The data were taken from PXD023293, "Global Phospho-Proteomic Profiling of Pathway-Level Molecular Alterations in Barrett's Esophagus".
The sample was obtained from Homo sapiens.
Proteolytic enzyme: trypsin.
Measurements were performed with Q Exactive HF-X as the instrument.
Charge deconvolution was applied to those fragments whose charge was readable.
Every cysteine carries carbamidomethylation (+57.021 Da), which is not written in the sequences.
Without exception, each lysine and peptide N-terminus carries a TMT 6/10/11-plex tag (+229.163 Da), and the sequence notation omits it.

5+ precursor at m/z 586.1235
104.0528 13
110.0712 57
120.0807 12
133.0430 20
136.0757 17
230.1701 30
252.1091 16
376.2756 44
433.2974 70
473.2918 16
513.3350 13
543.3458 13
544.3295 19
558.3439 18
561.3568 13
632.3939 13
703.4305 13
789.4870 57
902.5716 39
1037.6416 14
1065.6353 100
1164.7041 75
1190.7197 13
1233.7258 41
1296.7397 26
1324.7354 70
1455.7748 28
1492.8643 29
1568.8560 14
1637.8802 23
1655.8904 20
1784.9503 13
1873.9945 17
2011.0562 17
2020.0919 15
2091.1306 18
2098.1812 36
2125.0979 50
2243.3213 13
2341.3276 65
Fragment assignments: 376.2756 (y1 +K); 433.2974 (y2 +G); 561.3568 (y3 +Q); 632.3939 (y4 +A); 703.4305 (y5 +A); 789.4870 (b3 +KSD); 902.5716 (b4 +I); 1065.6353 (b5 +Y); 1164.7041 (b6 +V); 1324.7354 (b7 +C); 1455.7748 (b8 +M); 1568.8560 (b9 +I); 1655.8904 (b10 +S); 1873.9945 (b12 +FA); 2011.0562 (b13 +H); 2125.0979 (b14 +N); 543.3458 (y3-H2O); 544.3295 (y3-NH3); 1637.8802 (b10-H2O); 1784.9503 (b11-H2O); 1037.6416 (a5); 1296.7397 (a7); 252.1091 (internal-HN); 104.0528 (Imm-M); 110.0712 (Imm-H); 120.0807 (Imm-F); 133.0430 (Imm-C(cam)); 136.0757 (Imm-Y); 230.1701 (cleaved tag)
Likeliest peptide: KSDIYVCMISFAHNVAAQGK (confidence 0.99)
Calculated monoisotopic mass: 2925.5813 Da; Matched intensity: 77%; Bond coverage: 16 of 19; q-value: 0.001; Protein: Rab GDP dissociation inhibitor beta (GDI2, P50395); Organism: Homo sapiens; Precursor neutral mass: 2925.581 Da